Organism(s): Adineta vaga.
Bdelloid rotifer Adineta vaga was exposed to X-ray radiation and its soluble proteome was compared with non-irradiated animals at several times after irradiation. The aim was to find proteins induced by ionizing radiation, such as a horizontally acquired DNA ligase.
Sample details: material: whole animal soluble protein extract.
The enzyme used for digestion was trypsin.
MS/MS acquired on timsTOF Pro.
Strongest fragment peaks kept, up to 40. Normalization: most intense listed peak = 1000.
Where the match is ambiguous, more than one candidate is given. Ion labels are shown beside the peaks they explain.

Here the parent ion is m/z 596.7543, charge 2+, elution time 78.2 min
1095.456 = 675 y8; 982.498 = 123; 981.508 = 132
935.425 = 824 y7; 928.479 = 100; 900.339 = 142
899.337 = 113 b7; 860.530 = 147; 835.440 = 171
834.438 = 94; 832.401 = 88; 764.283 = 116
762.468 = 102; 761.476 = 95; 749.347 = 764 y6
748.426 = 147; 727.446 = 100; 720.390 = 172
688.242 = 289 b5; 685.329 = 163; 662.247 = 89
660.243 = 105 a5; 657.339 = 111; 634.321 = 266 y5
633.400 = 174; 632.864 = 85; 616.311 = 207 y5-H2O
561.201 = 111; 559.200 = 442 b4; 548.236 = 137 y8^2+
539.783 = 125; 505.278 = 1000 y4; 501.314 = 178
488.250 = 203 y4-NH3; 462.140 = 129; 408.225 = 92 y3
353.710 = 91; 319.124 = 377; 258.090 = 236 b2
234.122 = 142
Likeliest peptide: PC[Carbamidomethyl]WDEPNFK [99%]
Monoisotopic mass: 1191.5019 Da; Precursor mass error: -6.6 ppm; Measured neutral mass: 1191.494 Da; Termini: one end was not made by the enzyme; Stretches of unproven order: F8-K9